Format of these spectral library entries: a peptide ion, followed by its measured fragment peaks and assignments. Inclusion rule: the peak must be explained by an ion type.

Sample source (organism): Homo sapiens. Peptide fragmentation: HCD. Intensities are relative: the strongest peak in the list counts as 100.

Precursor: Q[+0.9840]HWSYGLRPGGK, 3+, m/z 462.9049
{110.072, 28} = Imm-H
{129.103, 22} = y1-H2O+
{130.087, 9} = y1-NH3+
{136.077, 26} = Imm-Y
{147.114, 10} = y1+
{155.082, 2} = internal PG
{159.093, 31} = Imm-W
{204.136, 2} = y2+
{223.109, 23} = internal SY-CO
{239.115, 7} = a2+
{246.125, 4} = internal WS-CO
{249.100, 100} = b2-H2O+
{250.082, 6} = b2-NH3+
{251.104, 4} = internal SY
{261.158, 2} = y3+
{267.110, 37} = b2+
{274.120, 7} = internal WS
{308.127, 2} = internal SYG
{324.148, 2} = internal HW
{327.216, 4} = internal GLR
{340.199, 2} = y4-H2O+
{342.712, 10} = y7++
{358.210, 20} = y4+
{419.890, 31} = y11+++
{424.244, 18} = y8++
{435.179, 10} = b3-H2O+
{453.191, 5} = b3+
{456.901, 65} = precursor-H2O+++
{467.761, 28} = y9++
{490.281, 2} = internal YGLR
{497.287, 2} = y5-NH3+
{506.245, 2} = b8-H2O++
{514.314, 10} = y5+
{522.211, 9} = b4-H2O+
{552.291, 14} = y10-NH3++
{560.802, 33} = y10++
{611.794, 4} = b11-H2O++
{620.800, 4} = b11++
{627.399, 8} = y6+
{629.331, 2} = y11++
{667.393, 8} = y7-NH3+
{684.419, 53} = y7+
{742.303, 4} = b6-H2O+
{830.464, 2} = y8-NH3+
{847.483, 22} = y8+
{917.483, 2} = y9-NH3+
{934.518, 28} = y9+
Confidence: high, 99%